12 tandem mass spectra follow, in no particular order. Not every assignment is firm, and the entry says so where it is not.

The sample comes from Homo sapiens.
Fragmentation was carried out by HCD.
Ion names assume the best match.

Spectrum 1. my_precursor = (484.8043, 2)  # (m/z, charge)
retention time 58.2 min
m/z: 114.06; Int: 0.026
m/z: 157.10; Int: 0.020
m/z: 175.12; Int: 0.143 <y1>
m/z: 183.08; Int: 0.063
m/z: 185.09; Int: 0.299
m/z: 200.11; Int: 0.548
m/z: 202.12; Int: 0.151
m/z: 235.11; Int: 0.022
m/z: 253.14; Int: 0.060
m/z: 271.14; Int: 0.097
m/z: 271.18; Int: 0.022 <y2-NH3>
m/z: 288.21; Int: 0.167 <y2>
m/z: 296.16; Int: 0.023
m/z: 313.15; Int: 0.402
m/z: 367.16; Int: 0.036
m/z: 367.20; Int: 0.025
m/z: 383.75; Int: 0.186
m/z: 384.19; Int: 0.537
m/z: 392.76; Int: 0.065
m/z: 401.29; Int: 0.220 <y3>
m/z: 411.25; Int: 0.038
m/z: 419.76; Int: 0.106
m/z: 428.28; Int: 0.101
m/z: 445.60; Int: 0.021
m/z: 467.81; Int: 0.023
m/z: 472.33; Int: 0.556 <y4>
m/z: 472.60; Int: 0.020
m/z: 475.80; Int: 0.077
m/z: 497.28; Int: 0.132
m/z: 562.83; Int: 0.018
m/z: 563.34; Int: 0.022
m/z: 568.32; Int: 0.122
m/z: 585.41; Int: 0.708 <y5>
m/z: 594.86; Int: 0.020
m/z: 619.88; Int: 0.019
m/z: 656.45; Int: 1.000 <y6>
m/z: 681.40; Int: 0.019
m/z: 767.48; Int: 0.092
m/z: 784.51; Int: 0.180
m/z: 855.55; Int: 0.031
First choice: [Acetyl]-NRALALIR - 90%
Order taken from the database: N1-R2

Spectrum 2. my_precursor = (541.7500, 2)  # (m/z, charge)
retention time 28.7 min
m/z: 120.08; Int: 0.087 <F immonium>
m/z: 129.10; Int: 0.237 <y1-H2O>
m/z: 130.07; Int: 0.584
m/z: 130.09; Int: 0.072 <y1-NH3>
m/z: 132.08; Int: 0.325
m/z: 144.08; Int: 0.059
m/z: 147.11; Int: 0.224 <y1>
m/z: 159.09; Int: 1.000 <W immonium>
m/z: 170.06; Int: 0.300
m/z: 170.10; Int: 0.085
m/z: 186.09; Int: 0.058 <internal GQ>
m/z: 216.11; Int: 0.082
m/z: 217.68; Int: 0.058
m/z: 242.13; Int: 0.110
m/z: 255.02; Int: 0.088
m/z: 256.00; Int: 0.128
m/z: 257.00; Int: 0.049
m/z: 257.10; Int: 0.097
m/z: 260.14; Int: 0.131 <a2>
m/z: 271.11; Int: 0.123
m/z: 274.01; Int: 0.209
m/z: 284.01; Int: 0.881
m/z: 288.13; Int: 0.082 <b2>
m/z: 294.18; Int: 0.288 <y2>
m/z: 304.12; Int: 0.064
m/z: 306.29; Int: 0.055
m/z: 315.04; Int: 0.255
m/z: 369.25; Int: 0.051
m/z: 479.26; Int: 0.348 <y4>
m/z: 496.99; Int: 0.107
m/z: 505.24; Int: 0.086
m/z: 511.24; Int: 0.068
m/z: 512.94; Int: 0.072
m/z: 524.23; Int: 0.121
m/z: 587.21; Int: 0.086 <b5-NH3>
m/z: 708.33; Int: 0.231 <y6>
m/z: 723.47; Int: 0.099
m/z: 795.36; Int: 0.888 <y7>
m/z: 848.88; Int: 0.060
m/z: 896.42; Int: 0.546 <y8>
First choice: WTSNDGQFK - 99%
Order taken from the database: N4-D5, G6-Q7

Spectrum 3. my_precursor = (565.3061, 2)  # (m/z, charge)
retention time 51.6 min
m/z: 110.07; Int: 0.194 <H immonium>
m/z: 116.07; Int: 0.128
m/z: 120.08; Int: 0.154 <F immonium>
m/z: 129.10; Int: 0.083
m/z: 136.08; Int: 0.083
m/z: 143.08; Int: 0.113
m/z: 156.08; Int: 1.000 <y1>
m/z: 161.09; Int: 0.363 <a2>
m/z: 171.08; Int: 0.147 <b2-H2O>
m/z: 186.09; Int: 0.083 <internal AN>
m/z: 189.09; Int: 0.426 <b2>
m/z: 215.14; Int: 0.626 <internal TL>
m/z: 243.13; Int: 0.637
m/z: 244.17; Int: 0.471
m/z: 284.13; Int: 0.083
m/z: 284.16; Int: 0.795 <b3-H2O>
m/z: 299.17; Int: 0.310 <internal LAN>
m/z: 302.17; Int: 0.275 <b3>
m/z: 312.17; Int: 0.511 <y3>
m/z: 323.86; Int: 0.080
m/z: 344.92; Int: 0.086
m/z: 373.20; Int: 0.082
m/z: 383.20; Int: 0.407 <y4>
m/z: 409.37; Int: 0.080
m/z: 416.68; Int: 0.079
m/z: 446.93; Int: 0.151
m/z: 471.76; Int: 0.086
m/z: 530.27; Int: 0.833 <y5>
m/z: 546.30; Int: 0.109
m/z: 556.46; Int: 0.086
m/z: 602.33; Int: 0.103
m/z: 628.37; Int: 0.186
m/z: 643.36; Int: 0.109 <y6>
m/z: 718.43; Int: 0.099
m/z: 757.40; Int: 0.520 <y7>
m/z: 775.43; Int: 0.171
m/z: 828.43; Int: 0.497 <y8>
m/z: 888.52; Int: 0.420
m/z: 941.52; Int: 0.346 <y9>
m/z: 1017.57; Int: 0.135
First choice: STLANIFAGVH - 99%
Order taken from the database: S1-T2, G9-V10

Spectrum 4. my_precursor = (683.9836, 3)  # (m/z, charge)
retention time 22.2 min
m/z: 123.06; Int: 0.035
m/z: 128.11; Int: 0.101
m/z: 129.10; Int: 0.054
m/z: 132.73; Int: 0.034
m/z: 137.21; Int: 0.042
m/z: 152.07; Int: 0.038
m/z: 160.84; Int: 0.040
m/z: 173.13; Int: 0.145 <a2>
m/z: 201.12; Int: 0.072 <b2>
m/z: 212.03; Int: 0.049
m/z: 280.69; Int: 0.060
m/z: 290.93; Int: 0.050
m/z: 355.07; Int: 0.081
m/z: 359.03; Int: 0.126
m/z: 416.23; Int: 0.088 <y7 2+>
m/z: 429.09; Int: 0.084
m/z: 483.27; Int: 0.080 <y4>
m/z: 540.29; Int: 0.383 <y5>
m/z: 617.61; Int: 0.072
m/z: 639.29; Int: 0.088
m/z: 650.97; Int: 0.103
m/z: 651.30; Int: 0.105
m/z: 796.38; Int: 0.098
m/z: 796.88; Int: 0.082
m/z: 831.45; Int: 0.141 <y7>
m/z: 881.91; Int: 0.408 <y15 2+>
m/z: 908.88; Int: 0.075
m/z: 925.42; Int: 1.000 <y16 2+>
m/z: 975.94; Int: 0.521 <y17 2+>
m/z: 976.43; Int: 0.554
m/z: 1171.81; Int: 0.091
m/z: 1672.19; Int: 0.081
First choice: VTSGDEEEEKDYKGPNPR - 90%
Order taken from the database: G4-D11, Y12-K13, P15-R18

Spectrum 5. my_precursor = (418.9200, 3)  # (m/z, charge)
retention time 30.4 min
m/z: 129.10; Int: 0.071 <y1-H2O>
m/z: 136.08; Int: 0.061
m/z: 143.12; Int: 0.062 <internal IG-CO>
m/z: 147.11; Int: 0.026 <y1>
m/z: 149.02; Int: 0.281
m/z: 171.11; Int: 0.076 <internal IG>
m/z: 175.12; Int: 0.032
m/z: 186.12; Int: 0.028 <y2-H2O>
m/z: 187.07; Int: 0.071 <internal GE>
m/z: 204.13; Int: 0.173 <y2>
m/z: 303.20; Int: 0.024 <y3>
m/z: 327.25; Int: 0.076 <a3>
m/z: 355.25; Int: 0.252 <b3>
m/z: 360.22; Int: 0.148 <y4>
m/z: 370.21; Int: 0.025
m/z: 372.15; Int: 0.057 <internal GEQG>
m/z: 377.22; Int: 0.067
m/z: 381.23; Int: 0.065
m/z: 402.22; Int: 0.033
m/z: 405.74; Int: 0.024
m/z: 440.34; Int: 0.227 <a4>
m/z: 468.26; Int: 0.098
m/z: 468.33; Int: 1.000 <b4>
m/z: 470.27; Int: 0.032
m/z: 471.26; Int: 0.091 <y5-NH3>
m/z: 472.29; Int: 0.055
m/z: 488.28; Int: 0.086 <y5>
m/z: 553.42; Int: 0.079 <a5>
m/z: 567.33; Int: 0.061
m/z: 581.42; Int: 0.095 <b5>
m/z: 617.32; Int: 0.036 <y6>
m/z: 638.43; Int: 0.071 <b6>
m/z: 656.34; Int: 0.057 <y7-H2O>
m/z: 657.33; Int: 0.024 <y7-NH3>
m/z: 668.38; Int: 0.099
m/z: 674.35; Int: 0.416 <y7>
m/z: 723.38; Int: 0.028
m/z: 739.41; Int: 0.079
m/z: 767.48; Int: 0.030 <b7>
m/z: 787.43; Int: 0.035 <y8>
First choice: RVVLIGEQGVGK - 90%
Order taken from the database: R1-V3

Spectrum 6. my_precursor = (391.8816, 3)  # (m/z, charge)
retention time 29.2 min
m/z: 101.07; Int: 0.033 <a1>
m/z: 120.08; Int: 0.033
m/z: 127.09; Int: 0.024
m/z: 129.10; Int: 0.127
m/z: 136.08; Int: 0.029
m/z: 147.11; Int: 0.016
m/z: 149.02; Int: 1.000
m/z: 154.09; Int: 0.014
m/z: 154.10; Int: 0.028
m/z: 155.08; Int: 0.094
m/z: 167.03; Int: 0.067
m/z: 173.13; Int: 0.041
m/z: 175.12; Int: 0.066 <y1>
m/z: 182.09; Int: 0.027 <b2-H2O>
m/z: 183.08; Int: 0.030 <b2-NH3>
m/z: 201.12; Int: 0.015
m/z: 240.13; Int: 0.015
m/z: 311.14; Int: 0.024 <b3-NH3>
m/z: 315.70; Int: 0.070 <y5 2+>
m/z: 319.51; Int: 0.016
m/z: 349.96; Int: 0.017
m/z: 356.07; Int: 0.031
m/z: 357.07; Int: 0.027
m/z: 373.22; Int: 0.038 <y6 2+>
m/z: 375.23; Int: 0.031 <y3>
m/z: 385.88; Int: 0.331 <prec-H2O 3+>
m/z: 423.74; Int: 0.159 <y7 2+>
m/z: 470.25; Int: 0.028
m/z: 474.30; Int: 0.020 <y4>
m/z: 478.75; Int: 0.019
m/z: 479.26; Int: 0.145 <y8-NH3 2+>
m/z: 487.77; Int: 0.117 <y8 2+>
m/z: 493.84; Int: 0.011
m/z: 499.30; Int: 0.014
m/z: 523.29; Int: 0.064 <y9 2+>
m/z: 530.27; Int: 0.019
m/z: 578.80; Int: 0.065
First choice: QAQTDRVSLR - 99%
Order taken from the database: S8-L9

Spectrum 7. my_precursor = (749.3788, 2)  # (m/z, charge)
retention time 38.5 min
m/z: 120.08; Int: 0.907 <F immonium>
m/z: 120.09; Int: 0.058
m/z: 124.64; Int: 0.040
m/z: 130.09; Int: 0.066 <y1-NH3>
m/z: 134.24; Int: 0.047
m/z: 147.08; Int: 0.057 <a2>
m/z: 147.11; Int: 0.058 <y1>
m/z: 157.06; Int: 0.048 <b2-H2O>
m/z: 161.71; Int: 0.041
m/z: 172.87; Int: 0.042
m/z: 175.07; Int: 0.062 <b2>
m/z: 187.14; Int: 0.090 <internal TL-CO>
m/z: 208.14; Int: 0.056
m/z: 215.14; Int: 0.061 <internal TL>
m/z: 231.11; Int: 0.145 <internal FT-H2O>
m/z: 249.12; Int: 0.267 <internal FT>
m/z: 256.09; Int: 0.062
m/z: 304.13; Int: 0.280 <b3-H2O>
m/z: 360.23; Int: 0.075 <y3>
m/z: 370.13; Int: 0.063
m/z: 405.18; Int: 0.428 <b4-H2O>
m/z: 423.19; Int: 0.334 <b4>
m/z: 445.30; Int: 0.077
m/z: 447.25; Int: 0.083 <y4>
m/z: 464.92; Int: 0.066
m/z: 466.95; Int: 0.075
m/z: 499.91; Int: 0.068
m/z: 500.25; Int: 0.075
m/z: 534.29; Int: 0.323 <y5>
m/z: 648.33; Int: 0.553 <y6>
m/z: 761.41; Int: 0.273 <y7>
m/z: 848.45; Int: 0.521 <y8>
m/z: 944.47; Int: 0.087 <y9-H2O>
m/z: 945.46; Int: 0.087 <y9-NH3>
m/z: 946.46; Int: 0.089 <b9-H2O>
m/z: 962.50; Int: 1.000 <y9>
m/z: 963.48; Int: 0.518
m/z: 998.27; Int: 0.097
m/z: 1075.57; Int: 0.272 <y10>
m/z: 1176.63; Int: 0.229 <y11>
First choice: SSFTLNSLNSSNVK - 99%
Order taken from the database: N12-V13

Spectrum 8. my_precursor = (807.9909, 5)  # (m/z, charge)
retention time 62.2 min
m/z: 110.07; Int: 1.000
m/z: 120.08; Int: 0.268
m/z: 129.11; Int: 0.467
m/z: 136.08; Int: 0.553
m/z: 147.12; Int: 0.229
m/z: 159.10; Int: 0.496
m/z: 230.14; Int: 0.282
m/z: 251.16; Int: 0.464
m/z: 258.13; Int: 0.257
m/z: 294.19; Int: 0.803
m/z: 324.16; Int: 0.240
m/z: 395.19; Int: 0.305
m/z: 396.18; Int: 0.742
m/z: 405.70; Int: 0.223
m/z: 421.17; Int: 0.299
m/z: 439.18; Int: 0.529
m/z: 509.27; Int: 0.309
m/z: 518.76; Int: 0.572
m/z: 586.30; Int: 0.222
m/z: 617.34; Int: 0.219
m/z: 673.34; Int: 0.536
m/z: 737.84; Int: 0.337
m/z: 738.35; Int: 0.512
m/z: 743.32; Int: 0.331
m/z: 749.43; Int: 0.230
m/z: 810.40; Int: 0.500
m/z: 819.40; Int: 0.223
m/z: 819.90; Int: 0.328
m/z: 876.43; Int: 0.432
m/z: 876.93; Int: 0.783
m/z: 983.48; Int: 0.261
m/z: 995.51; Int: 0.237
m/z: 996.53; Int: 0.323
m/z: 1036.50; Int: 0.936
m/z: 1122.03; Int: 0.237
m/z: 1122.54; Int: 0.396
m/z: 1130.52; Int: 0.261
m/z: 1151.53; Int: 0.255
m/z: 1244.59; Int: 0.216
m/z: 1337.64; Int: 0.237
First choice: RISPWAKYVVREGDNVNYDWIHWDPEHSYEFK - 40%; none of these - 60%

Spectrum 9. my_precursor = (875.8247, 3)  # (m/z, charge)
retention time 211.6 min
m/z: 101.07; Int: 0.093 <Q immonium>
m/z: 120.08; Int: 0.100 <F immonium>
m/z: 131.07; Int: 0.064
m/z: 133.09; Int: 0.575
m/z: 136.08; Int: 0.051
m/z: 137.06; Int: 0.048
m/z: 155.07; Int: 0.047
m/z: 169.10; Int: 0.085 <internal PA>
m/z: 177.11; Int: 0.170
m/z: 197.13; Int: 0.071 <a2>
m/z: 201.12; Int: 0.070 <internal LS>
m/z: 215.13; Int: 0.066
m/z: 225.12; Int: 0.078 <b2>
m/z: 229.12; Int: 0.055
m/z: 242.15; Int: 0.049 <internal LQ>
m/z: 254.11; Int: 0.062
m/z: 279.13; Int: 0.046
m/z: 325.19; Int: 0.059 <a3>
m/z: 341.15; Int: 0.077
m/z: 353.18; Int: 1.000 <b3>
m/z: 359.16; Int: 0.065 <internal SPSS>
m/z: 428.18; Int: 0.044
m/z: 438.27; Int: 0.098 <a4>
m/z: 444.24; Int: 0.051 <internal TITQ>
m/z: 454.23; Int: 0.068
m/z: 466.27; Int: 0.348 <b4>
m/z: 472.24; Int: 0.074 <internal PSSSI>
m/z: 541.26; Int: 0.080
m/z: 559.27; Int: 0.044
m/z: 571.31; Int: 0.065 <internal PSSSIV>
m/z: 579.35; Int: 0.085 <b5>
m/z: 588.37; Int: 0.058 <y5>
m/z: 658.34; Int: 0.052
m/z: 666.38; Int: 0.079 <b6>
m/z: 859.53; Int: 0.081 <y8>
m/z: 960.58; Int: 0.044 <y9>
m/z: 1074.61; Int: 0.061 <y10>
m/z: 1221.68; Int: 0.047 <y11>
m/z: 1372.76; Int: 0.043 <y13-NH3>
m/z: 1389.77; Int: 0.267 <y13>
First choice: [Gln->pyro-Glu]-QLQLLSPSSSIVPAFNTGTITQVIK - 90%
Order taken from the database: Q1-L2, P7-V12, P13-A14, G18-I20, T21-K25

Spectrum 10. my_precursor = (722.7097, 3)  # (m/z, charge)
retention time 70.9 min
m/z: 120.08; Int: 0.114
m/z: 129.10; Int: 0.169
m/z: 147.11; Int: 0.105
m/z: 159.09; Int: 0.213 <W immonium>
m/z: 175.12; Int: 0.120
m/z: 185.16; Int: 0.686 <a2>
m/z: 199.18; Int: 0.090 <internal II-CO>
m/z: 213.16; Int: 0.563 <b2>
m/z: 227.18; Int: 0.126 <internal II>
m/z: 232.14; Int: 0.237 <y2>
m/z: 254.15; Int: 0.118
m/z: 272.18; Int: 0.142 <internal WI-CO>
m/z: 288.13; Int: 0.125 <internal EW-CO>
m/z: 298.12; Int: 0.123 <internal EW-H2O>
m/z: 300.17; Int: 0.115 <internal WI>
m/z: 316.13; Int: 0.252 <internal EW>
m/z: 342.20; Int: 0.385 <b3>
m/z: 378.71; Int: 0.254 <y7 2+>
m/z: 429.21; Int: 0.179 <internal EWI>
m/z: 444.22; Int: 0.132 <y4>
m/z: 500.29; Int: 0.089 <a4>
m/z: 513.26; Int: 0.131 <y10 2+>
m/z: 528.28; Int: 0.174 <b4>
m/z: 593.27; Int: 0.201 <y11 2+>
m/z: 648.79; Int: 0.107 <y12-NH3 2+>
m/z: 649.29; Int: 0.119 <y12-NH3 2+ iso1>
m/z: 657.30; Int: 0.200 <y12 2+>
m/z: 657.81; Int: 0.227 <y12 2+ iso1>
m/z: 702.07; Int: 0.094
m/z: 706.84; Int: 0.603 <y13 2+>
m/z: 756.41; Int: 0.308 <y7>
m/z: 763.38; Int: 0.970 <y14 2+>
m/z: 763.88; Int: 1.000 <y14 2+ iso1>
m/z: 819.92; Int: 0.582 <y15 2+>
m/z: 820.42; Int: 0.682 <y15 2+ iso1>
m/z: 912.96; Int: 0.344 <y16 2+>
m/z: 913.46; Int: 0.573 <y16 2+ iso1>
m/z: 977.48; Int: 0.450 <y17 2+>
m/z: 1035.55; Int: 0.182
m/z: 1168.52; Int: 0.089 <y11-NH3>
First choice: LVEWIIVQC[Carbamidomethyl]GPDVGRPDRG - 99%
Order taken from the database: L1-V2, G10-D12, V13-R15, P16-D17, R18-G19

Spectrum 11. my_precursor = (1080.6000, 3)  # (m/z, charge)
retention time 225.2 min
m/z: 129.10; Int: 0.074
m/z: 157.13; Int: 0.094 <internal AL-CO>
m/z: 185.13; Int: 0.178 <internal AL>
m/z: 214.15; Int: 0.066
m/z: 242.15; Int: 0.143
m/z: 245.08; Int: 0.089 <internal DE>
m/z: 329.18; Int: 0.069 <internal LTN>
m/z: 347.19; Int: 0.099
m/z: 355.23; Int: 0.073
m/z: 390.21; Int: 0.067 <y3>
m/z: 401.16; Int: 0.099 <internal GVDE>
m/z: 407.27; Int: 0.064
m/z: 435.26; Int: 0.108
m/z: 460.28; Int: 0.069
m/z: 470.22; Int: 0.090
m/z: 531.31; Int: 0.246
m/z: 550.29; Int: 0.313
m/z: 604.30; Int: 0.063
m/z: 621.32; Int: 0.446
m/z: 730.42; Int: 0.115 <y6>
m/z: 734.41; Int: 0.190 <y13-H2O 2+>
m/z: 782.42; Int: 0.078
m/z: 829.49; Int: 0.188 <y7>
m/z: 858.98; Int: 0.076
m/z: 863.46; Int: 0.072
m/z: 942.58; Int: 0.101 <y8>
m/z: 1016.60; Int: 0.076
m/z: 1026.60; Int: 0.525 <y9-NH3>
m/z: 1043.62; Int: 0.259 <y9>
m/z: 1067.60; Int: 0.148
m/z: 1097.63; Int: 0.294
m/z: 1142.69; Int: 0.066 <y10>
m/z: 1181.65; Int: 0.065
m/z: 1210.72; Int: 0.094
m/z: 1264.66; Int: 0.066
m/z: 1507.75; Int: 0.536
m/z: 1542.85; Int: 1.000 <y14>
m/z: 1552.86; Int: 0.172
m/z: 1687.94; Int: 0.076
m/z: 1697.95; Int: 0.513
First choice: [Carbamyl]-AERDALNIETAIKTKGVDEVTIVNILTNR - 90%
Order taken from the database: A1-K15, G16-E19, N24-L26, T27-R29

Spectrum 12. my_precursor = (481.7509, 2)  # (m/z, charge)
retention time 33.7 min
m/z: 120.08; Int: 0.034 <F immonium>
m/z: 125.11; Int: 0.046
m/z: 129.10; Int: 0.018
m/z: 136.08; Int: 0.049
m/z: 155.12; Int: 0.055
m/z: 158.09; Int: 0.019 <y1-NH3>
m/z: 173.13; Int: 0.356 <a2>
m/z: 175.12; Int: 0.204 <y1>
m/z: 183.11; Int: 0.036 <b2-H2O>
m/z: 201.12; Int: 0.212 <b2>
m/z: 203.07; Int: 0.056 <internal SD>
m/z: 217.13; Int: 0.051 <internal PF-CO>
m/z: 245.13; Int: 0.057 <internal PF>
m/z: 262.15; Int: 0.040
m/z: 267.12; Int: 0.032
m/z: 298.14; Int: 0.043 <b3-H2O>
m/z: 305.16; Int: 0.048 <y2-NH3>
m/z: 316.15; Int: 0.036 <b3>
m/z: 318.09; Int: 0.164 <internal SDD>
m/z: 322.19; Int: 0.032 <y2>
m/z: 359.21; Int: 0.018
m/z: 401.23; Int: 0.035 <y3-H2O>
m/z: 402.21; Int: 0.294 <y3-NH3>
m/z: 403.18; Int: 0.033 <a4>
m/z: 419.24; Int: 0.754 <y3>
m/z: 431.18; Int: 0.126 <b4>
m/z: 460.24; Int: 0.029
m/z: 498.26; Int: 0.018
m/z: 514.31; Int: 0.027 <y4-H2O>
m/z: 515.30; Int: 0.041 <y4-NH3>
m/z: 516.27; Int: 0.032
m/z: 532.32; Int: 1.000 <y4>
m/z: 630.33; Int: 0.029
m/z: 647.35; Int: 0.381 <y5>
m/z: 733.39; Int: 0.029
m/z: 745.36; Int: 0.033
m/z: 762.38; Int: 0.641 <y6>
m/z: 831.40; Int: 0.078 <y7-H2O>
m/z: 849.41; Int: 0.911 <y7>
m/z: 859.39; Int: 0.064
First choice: LSDDIPFR - 99%
Order taken from the database: none